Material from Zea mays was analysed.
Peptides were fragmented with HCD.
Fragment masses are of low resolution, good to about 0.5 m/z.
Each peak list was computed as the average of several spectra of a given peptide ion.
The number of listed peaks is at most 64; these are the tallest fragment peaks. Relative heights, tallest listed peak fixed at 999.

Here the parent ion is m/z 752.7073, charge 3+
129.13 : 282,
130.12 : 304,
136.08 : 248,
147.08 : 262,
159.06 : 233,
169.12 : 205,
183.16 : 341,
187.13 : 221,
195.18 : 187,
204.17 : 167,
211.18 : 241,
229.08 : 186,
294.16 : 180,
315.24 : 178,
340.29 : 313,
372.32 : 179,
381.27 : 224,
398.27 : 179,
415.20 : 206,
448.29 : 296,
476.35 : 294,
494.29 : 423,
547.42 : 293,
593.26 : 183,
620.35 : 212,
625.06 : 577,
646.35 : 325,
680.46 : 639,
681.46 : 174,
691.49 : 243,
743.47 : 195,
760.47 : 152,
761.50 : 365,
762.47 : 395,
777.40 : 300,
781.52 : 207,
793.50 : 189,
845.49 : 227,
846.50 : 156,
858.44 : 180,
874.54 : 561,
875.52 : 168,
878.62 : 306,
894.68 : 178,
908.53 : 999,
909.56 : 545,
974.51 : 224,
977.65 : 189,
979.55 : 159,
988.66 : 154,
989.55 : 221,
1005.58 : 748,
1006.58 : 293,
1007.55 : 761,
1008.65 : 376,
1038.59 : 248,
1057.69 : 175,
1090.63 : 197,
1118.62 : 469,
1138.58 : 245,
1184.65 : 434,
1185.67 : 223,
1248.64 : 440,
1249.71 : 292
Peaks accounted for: 147.08 y1, 204.17 y2, 448.29 y4, 547.42 y5, 646.35 y6, 777.40 y7, 878.62 y8, 1007.55 y9, 1138.58 y10, 761.50 b6, 381.27 b6^2, 874.54 b7, 1005.58 b8, 1118.62 b9, 130.12 y1-17, 187.13 y2-17, 315.24 y3-18, 989.55 y9-18, 743.47 b6-18, 129.13 a1 or y1-18, 875.52 b7 iso1, 1006.58 b8 iso1, 1008.65 y9 iso1
Peptide matches:
- RLFENTLMLMETMVVDEGK [near certain, 99%]
Chemical formula: C97H162N24O31S3
Calculated monoisotopic mass: 2255.1000 Da
Bonds covered: 12 of 18
Order not fixed by the main ion series: R1-T6, D16-E17